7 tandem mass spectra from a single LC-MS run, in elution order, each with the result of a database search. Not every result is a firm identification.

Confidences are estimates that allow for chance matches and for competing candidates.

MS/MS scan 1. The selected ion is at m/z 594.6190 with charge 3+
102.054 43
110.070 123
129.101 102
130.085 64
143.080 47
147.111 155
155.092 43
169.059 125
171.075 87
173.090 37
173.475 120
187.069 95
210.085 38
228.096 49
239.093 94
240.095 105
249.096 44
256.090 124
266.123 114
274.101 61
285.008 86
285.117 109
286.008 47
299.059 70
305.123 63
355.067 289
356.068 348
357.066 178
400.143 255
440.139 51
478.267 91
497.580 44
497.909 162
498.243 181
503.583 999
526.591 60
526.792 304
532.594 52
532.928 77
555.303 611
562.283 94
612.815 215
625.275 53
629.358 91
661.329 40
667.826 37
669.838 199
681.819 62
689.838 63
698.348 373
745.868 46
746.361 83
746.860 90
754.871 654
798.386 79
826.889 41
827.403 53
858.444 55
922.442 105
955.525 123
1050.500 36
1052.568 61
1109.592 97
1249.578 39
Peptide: EGSP(ox)GNDGPP(ox)GRP(ox)GAAGLK
Posterior probability: 0.75
Not ruled out: none close
Identified fragments: {"503.583": "y16+++", "754.871": "y16++", "555.303": "y12++", "698.348": "y15++", "526.792": "y11++", "400.143": "internal P(ox)GND", "612.815": "y13++", "669.838": "y14++", "147.111": "y1", "169.059": "b2-H2O", "256.090": "b3-H2O", "955.525": "y10", "285.117": "internal P(ox)GN", "129.101": "y1-H2O", "1109.592": "y12", "187.069": "b2", "629.358": "y7", "478.267": "y10++", "746.860": "y16-NH3++ isotope", "171.075": "internal P(ox)G", "746.361": "y16-NH3++", "798.386": "y17++", "532.928": "y17+++ isotope", "130.085": "y1-NH3", "689.838": "y15-NH3++", "1052.568": "y11", "274.101": "b3", "532.594": "y17+++", "143.080": "internal AA", "745.868": "y16-H2O++", "102.054": "a1", "826.889": "y18++", "661.329": "y14-NH3++"}

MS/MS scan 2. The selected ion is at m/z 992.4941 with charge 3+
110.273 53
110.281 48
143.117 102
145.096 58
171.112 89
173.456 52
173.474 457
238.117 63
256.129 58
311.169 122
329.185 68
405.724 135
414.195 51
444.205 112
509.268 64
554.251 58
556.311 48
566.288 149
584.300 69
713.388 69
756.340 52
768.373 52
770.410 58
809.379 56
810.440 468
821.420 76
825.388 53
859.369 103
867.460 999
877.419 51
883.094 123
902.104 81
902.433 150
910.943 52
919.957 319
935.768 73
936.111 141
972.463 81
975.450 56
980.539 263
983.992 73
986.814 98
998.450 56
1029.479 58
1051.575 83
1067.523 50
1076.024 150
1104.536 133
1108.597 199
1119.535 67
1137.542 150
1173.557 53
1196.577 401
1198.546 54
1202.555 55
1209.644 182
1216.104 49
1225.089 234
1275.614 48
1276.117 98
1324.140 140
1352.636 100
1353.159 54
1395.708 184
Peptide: not identified

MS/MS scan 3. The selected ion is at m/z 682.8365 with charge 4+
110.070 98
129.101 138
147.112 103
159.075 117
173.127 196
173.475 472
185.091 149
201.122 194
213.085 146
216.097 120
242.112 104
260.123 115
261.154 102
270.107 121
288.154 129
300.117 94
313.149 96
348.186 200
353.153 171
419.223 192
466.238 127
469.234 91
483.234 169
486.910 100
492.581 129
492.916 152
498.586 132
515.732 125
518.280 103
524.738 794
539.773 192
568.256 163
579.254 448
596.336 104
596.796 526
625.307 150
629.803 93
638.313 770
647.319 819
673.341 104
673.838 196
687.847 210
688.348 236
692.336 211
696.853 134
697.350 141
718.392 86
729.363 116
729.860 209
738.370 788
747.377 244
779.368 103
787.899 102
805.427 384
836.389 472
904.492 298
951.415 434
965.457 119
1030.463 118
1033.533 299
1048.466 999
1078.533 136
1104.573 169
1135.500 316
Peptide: TNHIGHTGFLNTVTVSPDGSLC(cam)ASGGK via the M+1 peak
Posterior probability: 0.99
Not ruled out: none close
Chemical formula: C115H183N35O40S
Theoretical neutral mass: 2726.3082 Da
Order not shown by the fragments: T1-N2, G5-F9
Identified fragments: {"1048.466": "y11", "647.319": "b12++", "524.738": "y11++", "738.370": "b14-H2O++", "638.313": "b12-H2O++", "596.796": "b11++", "836.389": "y9", "579.254": "y6", "951.415": "y10", "1135.500": "y12", "747.377": "b14++", "688.348": "b13-H2O++ isotope", "692.336": "y7", "687.847": "b13-H2O++", "348.186": "y4", "173.127": "internal TV-CO", "201.122": "internal TV", "419.223": "y5", "539.773": "b10++", "353.153": "b3", "483.234": "b9++", "568.256": "y12++", "185.091": "internal SP", "213.085": "internal PD", "697.350": "b13++ isotope", "129.101": "y1-H2O", "1078.533": "b10", "696.853": "b13++", "498.586": "b14+++", "288.154": "internal TVS", "466.238": "b4", "515.732": "y11-H2O++", "270.107": "internal PDG", "216.097": "b2", "965.457": "b9", "1030.463": "y11-H2O", "159.075": "internal TG", "147.112": "y1", "779.368": "y8", "261.154": "y3", "787.899": "b15-H2O++", "110.070": "immonium H", "300.117": "internal SPD"}

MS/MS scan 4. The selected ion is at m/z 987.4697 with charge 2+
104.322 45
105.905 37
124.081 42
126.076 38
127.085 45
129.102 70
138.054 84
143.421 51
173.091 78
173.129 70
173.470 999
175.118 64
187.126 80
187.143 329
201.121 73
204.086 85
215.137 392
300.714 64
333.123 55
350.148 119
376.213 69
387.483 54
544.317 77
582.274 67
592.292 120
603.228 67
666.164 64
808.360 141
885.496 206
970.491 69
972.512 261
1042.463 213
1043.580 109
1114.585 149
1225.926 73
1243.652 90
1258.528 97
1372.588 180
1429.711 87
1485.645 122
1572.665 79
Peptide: TLVSSLNSESFSESETQK via the M+1 peak
Posterior probability: 0.90
Not ruled out: none close
Chemical formula: C82H133N21O35
Theoretical neutral mass: 1971.9273 Da
Order not shown by the fragments: T1-L2, V3-S4, S8-E9, S10-F11, S12-E13, S14-E15, T16-K18
Identified fragments: {"215.137": "b2", "187.143": "a2", "1042.463": "y9", "1372.588": "y12", "808.360": "y7", "1485.645": "y13", "592.292": "y5", "1258.528": "y11", "1572.665": "y14", "129.102": "y1-H2O", "376.213": "y3"}

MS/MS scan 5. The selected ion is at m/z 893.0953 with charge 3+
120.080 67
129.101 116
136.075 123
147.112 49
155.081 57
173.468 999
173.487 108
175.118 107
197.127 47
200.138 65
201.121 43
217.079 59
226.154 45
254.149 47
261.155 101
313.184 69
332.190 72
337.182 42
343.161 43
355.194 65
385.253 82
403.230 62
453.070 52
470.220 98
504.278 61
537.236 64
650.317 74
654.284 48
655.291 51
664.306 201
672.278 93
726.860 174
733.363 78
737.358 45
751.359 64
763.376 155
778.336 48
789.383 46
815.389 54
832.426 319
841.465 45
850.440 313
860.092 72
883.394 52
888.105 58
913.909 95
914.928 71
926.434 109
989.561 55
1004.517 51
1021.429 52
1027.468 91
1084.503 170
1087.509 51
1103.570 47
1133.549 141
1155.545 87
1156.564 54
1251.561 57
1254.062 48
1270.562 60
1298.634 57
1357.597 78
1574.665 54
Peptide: QDGHVLTVPGVTDSDAGTYVC(cam)TAANK via the M+1 peak
Posterior probability: 0.98
Not ruled out: none close
Chemical formula: C112H178N32O42S
Theoretical neutral mass: 2675.2497 Da
Order not shown by the fragments: Q1-V5, P9-G10, T12-D13
Identified fragments: {"832.426": "b8-H2O", "850.440": "b8", "664.306": "y6", "1084.503": "y10", "763.376": "y7", "136.075": "immonium Y", "129.101": "y1-H2O", "926.434": "y8", "261.155": "y2", "470.220": "internal PGVTD", "913.909": "y18++", "1027.468": "y9", "1155.545": "y11", "733.363": "b7-H2O", "1357.597": "y13", "650.317": "b6", "332.190": "y3", "355.194": "internal TVPG", "537.236": "b5", "751.359": "b7", "403.230": "y4", "504.278": "y5", "1270.562": "y12", "217.079": "internal TD", "155.081": "internal PG", "1004.517": "b10", "147.112": "y1", "778.336": "y15-H2O++", "1103.570": "b11", "254.149": "internal VPG", "197.127": "internal VP", "201.121": "internal TV"}

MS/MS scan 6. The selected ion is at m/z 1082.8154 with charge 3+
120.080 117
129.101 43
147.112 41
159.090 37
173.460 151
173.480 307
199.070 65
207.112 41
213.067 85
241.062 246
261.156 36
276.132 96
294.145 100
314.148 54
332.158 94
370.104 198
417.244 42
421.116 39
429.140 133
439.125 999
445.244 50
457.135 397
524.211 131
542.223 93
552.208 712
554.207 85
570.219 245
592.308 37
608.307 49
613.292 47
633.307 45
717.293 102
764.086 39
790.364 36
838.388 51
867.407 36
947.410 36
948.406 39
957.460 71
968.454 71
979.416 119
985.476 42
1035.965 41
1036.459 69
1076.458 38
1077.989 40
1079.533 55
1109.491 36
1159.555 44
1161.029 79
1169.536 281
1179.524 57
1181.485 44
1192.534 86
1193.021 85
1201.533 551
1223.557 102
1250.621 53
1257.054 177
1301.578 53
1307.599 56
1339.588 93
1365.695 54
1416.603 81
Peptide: C(pyrocam)PESLFQPSFLGMESC(cam)GIHETTFNSIM(ox)K
Posterior probability: 0.75
Not ruled out: none close
Identified fragments: {"439.125": "b4-H2O", "552.208": "b5-H2O", "1201.533": "y21++", "457.135": "b4", "1169.536": "y21-CH4SO++", "241.062": "b2", "570.219": "b5", "370.104": "b3", "1257.054": "y22-NH3++", "429.140": "a4", "979.416": "y17++", "120.080": "immonium F", "717.293": "b6", "1223.557": "y10", "294.145": "y2", "276.132": "internal FQ", "332.158": "internal PSF", "542.223": "a5", "1192.534": "y21-H2O++", "213.067": "a2", "1193.021": "y21-NH3++", "957.460": "y8", "1036.459": "y18++ isotope", "314.148": "internal PSF-H2O", "445.244": "internal PSFL", "608.307": "y5", "129.101": "y1-H2O", "1035.965": "y18++", "147.112": "y1", "1109.491": "y19++", "261.156": "internal LF"}

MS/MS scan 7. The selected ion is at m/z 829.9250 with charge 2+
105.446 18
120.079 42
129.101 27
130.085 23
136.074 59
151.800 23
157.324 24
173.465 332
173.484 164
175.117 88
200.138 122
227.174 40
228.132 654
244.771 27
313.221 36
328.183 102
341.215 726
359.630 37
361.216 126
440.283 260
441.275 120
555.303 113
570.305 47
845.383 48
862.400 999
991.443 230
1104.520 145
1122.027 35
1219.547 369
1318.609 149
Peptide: (carb)-AILVDLEPGTMDSVR
Posterior probability: 0.75
Not ruled out: (carb)-ALLVDLEPGTMDSVR, 0.15
I/L variants: identical fragment masses.
Identified fragments (best match): {"862.400": "y8", "341.215": "b3", "228.132": "b2", "1219.547": "y11", "440.283": "b4", "991.443": "y9", "1318.609": "y12", "1104.520": "y10", "361.216": "y3", "200.138": "a2", "555.303": "b5", "328.183": "internal LVD", "175.117": "y1", "227.174": "internal IL", "313.221": "a3"}

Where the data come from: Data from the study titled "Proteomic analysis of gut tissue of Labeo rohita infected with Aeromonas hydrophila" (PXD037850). Species sampled: Labeo rohita. Sample conditions: material: intestine tissue; treatment: vehicle (PBS injection); time: 48 hours post infection. Digest: trypsin. Instrument = Orbitrap Fusion; fragmentation = HCD.